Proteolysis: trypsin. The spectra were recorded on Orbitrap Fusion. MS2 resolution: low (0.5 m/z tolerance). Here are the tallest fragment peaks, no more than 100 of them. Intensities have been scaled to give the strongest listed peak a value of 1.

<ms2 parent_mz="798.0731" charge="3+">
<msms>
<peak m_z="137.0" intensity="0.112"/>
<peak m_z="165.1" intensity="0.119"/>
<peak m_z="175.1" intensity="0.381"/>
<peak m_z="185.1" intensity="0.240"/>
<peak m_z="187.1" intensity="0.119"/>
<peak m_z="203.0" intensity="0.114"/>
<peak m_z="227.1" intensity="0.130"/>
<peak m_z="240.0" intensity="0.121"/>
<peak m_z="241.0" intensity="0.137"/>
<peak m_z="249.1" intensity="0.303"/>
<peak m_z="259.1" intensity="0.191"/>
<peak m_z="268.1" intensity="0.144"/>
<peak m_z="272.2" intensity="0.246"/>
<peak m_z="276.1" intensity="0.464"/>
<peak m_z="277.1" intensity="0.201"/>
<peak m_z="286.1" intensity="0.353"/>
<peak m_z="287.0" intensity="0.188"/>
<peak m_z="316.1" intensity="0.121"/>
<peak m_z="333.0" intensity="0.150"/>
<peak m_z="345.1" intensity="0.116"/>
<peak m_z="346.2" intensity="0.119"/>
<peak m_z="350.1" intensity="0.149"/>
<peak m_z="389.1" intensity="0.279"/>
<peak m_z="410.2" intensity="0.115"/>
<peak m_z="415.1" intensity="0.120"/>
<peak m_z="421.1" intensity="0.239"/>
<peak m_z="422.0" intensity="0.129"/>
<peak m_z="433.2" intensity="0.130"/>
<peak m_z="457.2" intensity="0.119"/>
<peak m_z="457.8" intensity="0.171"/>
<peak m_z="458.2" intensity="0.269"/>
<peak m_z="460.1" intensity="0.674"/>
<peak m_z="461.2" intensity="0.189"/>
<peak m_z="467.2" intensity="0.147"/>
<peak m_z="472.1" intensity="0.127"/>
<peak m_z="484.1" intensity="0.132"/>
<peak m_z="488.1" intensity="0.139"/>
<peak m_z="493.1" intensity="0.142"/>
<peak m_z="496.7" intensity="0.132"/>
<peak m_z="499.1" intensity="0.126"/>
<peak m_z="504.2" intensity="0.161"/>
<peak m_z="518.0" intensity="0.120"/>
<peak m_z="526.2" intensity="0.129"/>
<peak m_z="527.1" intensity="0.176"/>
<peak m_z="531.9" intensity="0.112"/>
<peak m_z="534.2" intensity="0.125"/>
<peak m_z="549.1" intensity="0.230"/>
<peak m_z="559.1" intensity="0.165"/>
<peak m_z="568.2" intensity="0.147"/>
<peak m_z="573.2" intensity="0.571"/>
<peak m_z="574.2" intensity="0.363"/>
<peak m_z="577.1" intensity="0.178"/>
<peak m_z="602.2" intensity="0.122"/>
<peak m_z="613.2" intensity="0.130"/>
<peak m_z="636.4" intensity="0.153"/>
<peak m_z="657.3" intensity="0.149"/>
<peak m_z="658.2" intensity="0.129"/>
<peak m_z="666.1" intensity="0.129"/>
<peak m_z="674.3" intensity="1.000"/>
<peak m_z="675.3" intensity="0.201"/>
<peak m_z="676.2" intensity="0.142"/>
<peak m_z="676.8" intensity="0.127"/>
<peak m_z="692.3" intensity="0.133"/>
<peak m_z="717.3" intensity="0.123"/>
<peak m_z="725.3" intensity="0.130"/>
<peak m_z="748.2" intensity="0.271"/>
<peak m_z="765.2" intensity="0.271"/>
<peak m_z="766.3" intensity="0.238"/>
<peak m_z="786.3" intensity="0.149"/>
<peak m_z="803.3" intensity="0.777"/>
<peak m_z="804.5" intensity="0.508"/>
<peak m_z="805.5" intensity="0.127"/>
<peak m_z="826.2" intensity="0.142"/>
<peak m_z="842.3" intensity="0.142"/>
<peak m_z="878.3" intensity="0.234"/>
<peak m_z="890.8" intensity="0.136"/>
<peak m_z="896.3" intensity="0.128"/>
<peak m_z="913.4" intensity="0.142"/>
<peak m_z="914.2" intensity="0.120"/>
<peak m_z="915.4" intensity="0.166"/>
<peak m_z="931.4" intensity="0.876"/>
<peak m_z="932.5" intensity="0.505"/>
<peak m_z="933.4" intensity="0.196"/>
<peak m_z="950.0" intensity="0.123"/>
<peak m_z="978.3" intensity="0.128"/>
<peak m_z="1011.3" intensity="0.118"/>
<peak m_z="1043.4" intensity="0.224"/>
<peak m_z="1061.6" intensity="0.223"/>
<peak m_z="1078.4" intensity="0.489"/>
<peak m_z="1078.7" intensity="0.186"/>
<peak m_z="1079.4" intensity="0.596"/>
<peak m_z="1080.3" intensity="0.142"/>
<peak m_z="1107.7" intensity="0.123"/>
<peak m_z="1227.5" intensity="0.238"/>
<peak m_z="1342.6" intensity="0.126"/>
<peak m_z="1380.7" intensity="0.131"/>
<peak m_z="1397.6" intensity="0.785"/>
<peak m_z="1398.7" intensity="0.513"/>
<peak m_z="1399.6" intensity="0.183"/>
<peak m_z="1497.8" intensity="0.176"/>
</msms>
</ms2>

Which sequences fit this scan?
TTTFTSGSLVGDFFQETLALTR
Match probability: 99%

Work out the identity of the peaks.
  674.3 y6
  931.4 y8
  1397.6 y12
  803.3 y7
  460.1 y4
  573.2 y5
  1398.7 y12 M+1
  804.5 y7 M+1
  932.5 y8 M+1
  1078.4 y9
  276.1 y2
  175.1 y1
  286.1 b3-H2O
  389.1 y3
  765.2 b8-H2O
  878.3 b9-H2O
  675.3 y6 M+1
  461.2 y4 M+1
  527.1 b11^2
  786.3 y7-NH3 or b15-H2O^2
  913.4 y8-H2O
  613.2 y10^2
  896.3 b9
  534.2 b5-H2O
  203.0 b2

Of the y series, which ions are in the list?
y1, y2, y3, y4, y5, y6, y7, y8, y9, y10 and y12.

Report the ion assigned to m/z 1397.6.
m/z: 1397.6 | Ion: y12 | Description: the last 12 residues (GDFFQETLALTR), charge 1+